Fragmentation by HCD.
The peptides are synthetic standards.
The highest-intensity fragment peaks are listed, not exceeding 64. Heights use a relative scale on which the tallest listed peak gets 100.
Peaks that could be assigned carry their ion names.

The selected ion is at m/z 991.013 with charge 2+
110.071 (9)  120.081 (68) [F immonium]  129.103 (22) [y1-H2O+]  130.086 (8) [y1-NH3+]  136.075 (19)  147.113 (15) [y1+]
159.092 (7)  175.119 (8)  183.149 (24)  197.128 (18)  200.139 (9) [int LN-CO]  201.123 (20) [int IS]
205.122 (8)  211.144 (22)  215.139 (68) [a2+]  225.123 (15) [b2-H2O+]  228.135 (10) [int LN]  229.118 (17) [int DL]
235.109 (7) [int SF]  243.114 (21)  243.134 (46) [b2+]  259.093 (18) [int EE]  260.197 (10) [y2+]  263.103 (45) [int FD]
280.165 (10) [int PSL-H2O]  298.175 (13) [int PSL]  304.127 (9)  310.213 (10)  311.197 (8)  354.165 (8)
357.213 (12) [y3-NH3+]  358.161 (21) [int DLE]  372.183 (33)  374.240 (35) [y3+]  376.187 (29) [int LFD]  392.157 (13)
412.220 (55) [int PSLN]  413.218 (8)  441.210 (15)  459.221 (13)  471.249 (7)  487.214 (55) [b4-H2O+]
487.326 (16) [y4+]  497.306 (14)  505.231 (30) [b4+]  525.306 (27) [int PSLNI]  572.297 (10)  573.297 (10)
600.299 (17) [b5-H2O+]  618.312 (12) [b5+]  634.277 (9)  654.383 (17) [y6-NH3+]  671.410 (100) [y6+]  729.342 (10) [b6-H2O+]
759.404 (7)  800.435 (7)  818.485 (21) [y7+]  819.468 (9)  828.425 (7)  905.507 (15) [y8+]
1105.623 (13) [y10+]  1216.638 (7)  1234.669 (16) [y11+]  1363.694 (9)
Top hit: ELFDLEEISSFPSLNIK
Confidence: secure
Explained intensity: 72%
Bond coverage: 12 of 16